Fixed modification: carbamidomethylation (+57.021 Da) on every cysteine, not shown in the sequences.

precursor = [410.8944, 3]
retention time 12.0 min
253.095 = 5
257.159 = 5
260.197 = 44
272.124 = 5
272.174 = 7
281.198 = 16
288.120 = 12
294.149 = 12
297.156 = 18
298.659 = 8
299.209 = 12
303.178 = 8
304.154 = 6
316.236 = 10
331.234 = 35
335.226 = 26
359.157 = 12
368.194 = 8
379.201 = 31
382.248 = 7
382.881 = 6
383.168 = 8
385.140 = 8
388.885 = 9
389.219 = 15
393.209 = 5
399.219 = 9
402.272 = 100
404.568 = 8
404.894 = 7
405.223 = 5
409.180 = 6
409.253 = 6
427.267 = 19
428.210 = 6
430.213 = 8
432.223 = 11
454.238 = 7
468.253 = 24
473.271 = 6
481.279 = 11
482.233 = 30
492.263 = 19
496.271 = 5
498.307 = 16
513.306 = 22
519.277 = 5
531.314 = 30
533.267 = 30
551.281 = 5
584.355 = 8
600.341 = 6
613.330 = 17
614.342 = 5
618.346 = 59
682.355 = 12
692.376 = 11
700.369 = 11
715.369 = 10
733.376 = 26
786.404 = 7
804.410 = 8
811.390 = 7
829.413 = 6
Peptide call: GKIQADSEAALK (almost certain, 99%)
Mods: none
Formula: C52H91N15O19
Monoisotopic mass: 1229.6616 Da
Mass error: -0.2 ppm
Share of listed intensity explained: 58%
Bond coverage: 8 of 11
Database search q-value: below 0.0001
From protein: Iron-sulfur cluster carrier protein (MXAN_3803, Q1D5T8)
Position in protein: 55-66
Species: Myxococcus xanthus
Precursor neutral mass: 1229.661 Da
Matched peaks: 257.159 y5-H2O++, 260.197 y2, 272.124 EAA internal, 281.198 b3-H2O, 288.120 SEA internal, 298.659 b6-NH3++, 299.209 b3, 331.234 y3, 359.157 SEAA internal, 402.272 y4, 404.894 p-H2O+++, 405.223 p-NH3+++, 409.253 b4-H2O, 427.267 b4, 481.279 b5-NH3, 498.307 b5, 513.306 y5-H2O, 531.314 y5, 600.341 y6-H2O, 613.330 b6, 618.346 y6, 682.355 b7-H2O, 700.369 b7, 715.369 y7-H2O, 733.376 y7, 786.404 y8-H2O, 804.410 y8, 811.390 b8-H2O, 829.413 b8

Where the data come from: The sample under study is from Myxococcus xanthus DK 1622. Sample details: strain: DK1622 background; material: cells. Protease: trypsin. The measurements used Orbitrap Exploris 480 as the mass spectrometer and HCD for fragmentation.